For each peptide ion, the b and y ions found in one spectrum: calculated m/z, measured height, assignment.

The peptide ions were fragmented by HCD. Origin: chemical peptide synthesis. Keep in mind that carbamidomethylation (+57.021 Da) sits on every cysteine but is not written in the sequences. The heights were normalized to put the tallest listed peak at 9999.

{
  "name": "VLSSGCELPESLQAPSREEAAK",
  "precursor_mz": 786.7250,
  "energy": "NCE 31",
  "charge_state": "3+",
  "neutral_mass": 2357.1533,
  "Mz": [147.113,213.160,218.150,289.187,300.192,444.233,444.245,643.839,756.886,813.428,877.950,887.458,957.965,958.495,986.476,1029.992,1073.508,1086.554,1130.050,1199.638,1286.670,1512.765],
  "intensity": [909,2937,355,365,701,527,527,806,9999,2629,2038,1744,1481,1948,2580,2546,6767,760,421,540,542,2169],
  "label": ["y1","b2","y2","y3","b3","y8^2+","b5","y12^2+","y14^2+","y15^2+","y16^2+","y8","y17^2+","y9","y18^2+","y19^2+","y20^2+","y10","y21^2+","y11","y12","y14"]
}

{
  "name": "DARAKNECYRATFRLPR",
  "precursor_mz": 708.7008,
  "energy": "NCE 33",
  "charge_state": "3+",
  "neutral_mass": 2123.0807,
  "Mz": [175.119,187.071,272.172,343.172,385.256,632.796,656.347,670.356,785.390,891.465],
  "intensity": [3757,594,1473,1586,784,912,2268,9999,962,1057],
  "label": ["y1","b2","y2","b3","y3","b10^2+","b6","y10^2+","b7","y14^2+"]
}

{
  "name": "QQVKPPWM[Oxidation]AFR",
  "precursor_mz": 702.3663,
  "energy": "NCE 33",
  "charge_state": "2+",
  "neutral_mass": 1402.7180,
  "Mz": [175.119,257.124,322.187,356.193,393.224,460.726,524.773,823.392,920.445,1048.540,1147.608],
  "intensity": [2204,4223,303,1700,219,2561,732,1142,9999,1632,1121],
  "label": ["y1","b2","y2","b3","y3","y7^2+","y8^2+","y6","y7","y8","y9"]
}

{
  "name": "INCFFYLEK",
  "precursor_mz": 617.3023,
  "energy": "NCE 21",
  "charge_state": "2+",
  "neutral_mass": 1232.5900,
  "Mz": [147.113,228.134,276.155,388.165,389.239,503.739,535.233,552.303,560.760,682.302,699.371,845.365,846.440,958.449,1006.470,1087.492,1120.513],
  "intensity": [851,5497,1007,2304,893,2502,416,1860,3711,272,3427,259,3869,233,9999,339,3503],
  "label": ["y1","b2","y2","b3","y3","y7^2+","b4","y4","y8^2+","b5","y5","b6","y6","b7","y7","b8","y8"]
}

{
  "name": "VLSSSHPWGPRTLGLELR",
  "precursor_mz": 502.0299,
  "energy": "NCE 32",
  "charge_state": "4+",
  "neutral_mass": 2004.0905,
  "Mz": [175.119,213.160,288.203,465.602,511.288,527.822,540.299,556.333,569.309,587.351,598.320,611.000,636.015,649.372,697.899,766.428,809.944,853.460,896.976],
  "intensity": [507,659,1356,437,581,133,389,807,649,212,4975,316,1715,952,9999,921,1070,624,489],
  "label": ["y1","b2","y2","y12^3+","y13^3+","y9^2+","y14^3+","y10^2+","y15^3+","y5","y16^3+","b17^3+","y17^3+","y11^2+","y12^2+","y13^2+","y14^2+","y15^2+","y16^2+"]
}

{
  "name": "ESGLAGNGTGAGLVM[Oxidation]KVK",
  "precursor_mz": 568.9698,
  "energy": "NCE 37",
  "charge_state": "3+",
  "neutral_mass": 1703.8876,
  "Mz": [147.113,217.082,246.181,274.103,374.276,431.265,459.776,510.300,521.312,538.810,620.380,624.342,659.861,733.464,790.486,861.523,918.544,1019.592,1076.613,1247.678],
  "intensity": [6122,1434,3652,3823,2649,662,944,3237,5146,1378,5346,4328,4253,963,9457,3774,9999,3139,2790,942],
  "label": ["y1","b2","y2","b3","y3","y8^2+","y9^2+","y10^2+","y4","y11^2+","y5","y13^2+","y14^2+","y6","y7","y8","y9","y10","y11","y13"]
}

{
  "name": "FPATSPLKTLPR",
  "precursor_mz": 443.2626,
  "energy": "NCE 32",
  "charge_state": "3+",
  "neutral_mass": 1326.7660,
  "Mz": [175.119,243.655,245.128,272.172,307.703,316.166,364.245,385.256,412.771,456.287,486.303,504.245,506.811,542.330,590.856,601.298,614.398,714.382,727.482,824.535,911.567,1012.615,1083.652],
  "intensity": [3759,71,641,2553,1084,191,239,2153,6445,3933,9857,553,3698,9999,5659,126,5053,275,1238,4555,1401,1130,521],
  "label": ["y1","y4^2+","b2","y2","y5^2+","b3","y6^2+","y3","y7^2+","y8^2+","y4","b5","y9^2+","y10^2+","y11^2+","b6","y5","b7","y6","y7","y8","y9","y10"]
}